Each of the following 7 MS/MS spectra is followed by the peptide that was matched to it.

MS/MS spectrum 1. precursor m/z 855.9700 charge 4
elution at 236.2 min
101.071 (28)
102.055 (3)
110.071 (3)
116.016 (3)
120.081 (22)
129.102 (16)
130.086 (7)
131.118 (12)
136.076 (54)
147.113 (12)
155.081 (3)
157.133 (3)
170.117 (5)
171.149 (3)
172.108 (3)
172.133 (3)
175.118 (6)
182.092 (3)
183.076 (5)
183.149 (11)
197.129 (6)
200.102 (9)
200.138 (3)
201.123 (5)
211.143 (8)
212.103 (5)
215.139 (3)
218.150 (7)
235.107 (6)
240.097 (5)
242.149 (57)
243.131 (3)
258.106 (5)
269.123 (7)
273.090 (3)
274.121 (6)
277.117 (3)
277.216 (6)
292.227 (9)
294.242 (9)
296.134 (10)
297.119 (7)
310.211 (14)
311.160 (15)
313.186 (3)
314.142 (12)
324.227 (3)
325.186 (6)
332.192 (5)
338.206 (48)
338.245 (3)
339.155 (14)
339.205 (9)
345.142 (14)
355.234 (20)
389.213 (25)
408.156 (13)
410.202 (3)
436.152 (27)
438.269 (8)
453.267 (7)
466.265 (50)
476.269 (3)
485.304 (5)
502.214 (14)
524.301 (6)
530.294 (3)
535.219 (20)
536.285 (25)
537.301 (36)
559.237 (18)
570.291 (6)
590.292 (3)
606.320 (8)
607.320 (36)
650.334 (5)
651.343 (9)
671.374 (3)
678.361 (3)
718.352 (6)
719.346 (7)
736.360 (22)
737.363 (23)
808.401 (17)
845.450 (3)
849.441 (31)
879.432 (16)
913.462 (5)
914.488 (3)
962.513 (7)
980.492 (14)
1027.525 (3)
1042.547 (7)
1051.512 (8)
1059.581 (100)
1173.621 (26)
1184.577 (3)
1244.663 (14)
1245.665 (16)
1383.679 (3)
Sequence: [Acetyl]-HKGKKDTSITGELEKQLLQANPILEAFGNAK
P(correct): 90%
Ion assignments:
1059.581,y10
607.320,y6
849.441,y8
101.071,immonium Q
1173.621,y11
389.213,y4
536.285,y5
120.081,immonium F
736.360,y7
355.234,int. QLL
1245.665,y12 13C
129.102,y1-H2O
1244.663,y12
147.113,y1
438.269,int. NPIL
218.150,y2
130.086,y1-NH3
453.267,int. PILE
1042.547,y10-NH3
718.352,y7-H2O
325.186,int. NPI
332.192,y3
201.123,y2-NH3
102.055,immonium E
313.186,int. LQA
530.294,y10++
200.138,y2-H2O
324.227,int. PIL
110.071,immonium H
590.292,y6-NH3
671.374,int. PILEAF

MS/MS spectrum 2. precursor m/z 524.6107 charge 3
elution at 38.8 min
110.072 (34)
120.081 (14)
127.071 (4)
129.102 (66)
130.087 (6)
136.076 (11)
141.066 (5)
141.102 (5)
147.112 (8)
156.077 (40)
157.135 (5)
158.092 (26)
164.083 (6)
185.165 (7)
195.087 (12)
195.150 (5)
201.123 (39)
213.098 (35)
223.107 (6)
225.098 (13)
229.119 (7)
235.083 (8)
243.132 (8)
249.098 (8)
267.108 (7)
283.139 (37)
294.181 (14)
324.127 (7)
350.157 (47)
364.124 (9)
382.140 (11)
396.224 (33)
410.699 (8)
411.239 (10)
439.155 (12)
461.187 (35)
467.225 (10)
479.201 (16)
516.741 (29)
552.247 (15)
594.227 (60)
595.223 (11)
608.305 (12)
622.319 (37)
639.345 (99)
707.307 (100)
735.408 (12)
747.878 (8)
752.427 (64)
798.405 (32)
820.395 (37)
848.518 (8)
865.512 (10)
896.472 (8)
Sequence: DLKPANILLDEHGH
P(correct): 99%
Ion assignments:
707.307,y6
639.345,b6
752.427,b7
594.227,y5
350.157,y3
156.077,y1
201.123,a2
820.395,y7
622.319,b6-NH3
283.139,int. PAN
213.098,y2
461.187,y4-H2O
110.072,immonium H
396.224,int. PANI
479.201,y4
735.408,b7-NH3
608.305,y11++
195.087,y2-H2O
439.155,int. DEHG
865.512,b8
410.699,y7++
249.098,int. EH-H2O
324.127,int. EHG
267.108,int. EH
229.119,b2

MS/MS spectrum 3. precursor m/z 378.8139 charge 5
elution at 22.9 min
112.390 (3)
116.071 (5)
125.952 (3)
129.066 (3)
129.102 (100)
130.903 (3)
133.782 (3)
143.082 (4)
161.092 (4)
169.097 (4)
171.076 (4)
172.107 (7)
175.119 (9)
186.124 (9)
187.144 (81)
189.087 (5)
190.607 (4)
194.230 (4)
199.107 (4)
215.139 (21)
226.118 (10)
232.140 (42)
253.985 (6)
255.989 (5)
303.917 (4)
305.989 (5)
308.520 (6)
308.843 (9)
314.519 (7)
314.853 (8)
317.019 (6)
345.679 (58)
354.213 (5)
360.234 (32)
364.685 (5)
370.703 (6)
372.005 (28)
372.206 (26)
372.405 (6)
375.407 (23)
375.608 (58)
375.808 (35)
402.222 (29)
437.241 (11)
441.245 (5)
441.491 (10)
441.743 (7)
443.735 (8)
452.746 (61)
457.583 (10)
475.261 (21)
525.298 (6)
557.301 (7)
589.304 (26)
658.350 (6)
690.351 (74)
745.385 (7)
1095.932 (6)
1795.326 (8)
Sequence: KSTGKENKITITNDKGR
P(correct): 99%
Ion assignments:
187.144,int. IT-CO
690.351,y6
452.746,y8++
345.679,y6++
232.140,y2
360.234,y3
402.222,y7++
589.304,y5
375.407,parent-NH3^5
215.139,int. IT
475.261,y4
437.241,b8++
175.119,y1
186.124,int. GK
443.735,y8-H2O++
745.385,b7
172.107,y3-NH3++
525.298,y14+++
364.685,b7-NH3++
189.087,int. ST
199.107,b2-NH3
161.092,int. ST-CO
171.076,int. ST-H2O

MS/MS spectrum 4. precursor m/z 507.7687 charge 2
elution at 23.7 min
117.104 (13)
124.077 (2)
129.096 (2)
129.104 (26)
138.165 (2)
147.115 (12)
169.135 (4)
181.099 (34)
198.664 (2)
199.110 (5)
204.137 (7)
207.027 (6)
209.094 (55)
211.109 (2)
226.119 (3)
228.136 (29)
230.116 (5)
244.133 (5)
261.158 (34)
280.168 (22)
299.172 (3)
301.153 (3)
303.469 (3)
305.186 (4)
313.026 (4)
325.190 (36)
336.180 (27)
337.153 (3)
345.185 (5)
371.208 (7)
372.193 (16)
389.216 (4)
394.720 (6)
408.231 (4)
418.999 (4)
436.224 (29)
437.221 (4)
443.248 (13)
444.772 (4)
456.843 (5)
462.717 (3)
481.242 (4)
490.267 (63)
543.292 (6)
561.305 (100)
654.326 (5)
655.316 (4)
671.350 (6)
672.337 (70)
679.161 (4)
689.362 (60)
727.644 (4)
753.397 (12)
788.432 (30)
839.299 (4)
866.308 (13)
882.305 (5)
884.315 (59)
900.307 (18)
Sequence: EPVQATQNK
P(correct): 99%
Ion assignments:
561.305,y5
672.337,y6-NH3
490.267,y4
689.362,y6
209.094,b2-H2O
325.190,int. PVQ
261.158,y2
788.432,y7
228.136,int. VQ
436.224,b4-H2O
336.180,y6-H2O++
129.104,y1-H2O
372.193,y3-NH3
443.248,y8++
147.115,y1
371.208,y3-H2O
543.292,y5-H2O
394.720,y7++
671.350,y6-H2O
199.110,a2
345.185,y6++
230.116,int. TQ
244.133,y2-NH3
389.216,y3
301.153,int. QAT
299.172,int. VQA

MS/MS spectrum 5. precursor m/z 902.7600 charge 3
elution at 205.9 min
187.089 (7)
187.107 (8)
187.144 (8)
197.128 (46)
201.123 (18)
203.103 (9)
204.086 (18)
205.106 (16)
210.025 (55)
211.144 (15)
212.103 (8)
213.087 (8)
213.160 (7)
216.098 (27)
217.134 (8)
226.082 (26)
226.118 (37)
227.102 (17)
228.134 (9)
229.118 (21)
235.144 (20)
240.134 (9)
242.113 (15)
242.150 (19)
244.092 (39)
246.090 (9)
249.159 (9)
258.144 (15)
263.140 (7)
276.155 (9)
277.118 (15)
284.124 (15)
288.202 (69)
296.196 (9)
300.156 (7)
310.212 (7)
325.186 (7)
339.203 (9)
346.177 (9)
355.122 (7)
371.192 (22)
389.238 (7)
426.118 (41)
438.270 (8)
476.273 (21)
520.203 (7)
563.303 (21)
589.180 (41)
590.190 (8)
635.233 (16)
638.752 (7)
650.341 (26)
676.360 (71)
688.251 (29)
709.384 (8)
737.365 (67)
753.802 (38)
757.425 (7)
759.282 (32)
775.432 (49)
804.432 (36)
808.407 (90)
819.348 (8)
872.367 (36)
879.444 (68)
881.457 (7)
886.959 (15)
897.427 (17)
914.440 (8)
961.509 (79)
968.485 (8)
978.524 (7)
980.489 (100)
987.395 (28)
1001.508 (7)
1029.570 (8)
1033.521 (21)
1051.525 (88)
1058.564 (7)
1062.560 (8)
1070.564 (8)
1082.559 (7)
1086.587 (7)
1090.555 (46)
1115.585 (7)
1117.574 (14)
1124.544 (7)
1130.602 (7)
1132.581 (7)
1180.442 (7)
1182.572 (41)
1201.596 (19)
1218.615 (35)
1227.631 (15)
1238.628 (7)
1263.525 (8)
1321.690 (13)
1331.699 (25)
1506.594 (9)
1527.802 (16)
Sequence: [Acetyl]-KLC[Carbamidomethyl]YVALDFENEMATAASSSSLEK
P(correct): 90%
Ion assignments:
980.489,y10
808.407,y8
1051.525,y11
879.444,y9
737.365,y7
1182.572,y12
650.341,y6
1033.521,y11-H2O
476.273,y4
563.303,y5
258.144,y2-H2O
276.155,y2
389.238,y3
520.203,int. FENE
300.156,int. ALD

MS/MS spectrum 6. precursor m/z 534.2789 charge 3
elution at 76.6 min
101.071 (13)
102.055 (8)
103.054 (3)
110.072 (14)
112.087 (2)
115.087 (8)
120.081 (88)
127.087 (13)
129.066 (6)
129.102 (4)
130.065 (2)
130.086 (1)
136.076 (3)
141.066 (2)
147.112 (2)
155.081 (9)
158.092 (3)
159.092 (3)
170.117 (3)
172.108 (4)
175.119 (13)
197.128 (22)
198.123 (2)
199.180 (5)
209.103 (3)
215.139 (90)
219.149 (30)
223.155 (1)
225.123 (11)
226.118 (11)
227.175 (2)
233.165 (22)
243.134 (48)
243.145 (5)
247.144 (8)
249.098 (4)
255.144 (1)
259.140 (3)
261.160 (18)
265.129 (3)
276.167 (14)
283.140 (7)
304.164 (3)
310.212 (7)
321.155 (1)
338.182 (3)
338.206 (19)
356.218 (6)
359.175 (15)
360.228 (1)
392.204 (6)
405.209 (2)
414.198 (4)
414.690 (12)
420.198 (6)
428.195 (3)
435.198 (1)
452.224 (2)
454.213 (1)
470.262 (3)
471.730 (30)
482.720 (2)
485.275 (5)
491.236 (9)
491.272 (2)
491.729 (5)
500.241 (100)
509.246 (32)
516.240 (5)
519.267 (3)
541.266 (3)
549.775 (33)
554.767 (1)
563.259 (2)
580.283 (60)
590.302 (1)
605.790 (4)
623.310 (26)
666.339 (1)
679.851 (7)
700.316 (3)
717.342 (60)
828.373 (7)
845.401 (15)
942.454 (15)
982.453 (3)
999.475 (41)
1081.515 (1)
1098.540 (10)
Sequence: ELIFVGPQHAGNYR
P(correct): 99%
Ion assignments:
500.241,y9++
215.139,a2
120.081,immonium F
580.283,y5
717.342,y6
243.134,b2
999.475,y9
549.775,y10++
509.246,y4
471.730,y8++
219.149,int. FV-CO
623.310,y11++
233.165,int. IF-CO
338.206,b3-H2O
261.160,int. IF
845.401,y7
942.454,y8
359.175,y6++
110.072,immonium H
101.071,immonium Q
175.119,y1
127.087,int. GP-CO
414.690,y7-NH3++
226.118,int. PQ
225.123,b2-H2O
1098.540,y10
155.081,int. GP
491.236,y4-H2O
102.055,a1
247.144,int. FV
679.851,y12++
828.373,y7-NH3
283.140,int. GPQ
420.198,int. GPQH
129.066,int. AG
356.218,b3
491.729,y9-NH3++
485.275,b4-H2O
199.180,int. LI-CO
338.182,y2
304.164,int. FVG
136.076,immonium Y
541.266,y10-NH3++
982.453,y9-NH3
158.092,y1-NH3
700.316,y6-NH3
209.103,int. HA
452.224,y3
227.175,int. LI
563.259,y5-NH3
198.123,int. PQ-CO
112.087,immonium R-NH3
1081.515,y10-NH3
321.155,y2-NH3
435.198,y3-NH3
360.228,int. IFV

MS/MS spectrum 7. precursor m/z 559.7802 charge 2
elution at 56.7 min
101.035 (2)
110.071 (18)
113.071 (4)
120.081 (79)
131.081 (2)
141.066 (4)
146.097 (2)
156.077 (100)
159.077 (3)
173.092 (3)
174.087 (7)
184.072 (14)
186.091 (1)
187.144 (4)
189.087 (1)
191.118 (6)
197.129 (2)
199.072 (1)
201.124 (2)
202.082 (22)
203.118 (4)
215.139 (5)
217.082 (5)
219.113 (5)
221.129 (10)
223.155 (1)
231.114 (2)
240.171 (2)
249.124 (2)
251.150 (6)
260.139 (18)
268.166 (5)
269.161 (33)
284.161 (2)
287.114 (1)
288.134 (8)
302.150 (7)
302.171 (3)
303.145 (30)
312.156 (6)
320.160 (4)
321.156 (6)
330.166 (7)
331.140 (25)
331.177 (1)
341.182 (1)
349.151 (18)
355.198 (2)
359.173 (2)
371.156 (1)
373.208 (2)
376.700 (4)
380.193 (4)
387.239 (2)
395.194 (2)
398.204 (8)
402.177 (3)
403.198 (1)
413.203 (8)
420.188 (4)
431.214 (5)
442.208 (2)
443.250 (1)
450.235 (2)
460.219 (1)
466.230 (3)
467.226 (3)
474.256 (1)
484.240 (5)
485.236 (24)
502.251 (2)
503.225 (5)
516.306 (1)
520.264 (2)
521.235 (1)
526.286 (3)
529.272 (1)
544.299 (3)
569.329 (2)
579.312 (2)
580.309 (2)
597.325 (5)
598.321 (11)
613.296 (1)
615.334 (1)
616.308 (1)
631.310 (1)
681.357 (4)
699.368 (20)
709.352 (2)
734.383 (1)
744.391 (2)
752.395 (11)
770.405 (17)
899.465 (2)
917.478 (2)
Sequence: [Carbamyl]-GTFATLSELH
P(correct): 99%
Ion assignments:
156.077,y1
120.081,immonium F
269.161,y2
331.140,b3-H2O
485.236,y4
202.082,b2
699.368,y6
110.071,immonium H
349.151,b3
770.405,y7
184.072,b2-H2O
598.321,y5
752.395,y7-H2O
221.129,int. TF-CO
398.204,y3
330.166,int. LSE
302.150,int. TFA-H2O
174.087,a2
321.156,a3
191.118,int. FA-CO
251.150,y2-H2O
312.156,int. LSE-H2O
219.113,int. FA
503.225,b5-H2O
215.139,int. TL
431.214,int. TLSE
217.082,int. SE
420.188,b4
380.193,y3-H2O
187.144,int. TL-CO
681.357,y6-H2O
376.700,y7-H2O++
320.160,int. TFA
402.177,b4-H2O
302.171,int. TLS
467.226,y4-H2O
173.092,int. AT
231.114,int. TF-H2O
917.478,y8
284.161,int. TLS-H2O
249.124,int. TF
197.129,int. TL-H2O
101.035,b1
201.124,int. LS
580.309,y5-H2O
450.235,y8-H2O++
373.208,int. ATLS
899.465,y8-H2O
521.235,b5
199.072,int. SE-H2O
616.308,b6-H2O
341.182,y6-H2O++
189.087,int. SE-CO
443.250,int. LSEL

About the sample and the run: Sample species: Homo sapiens. Fragmentation method: HCD.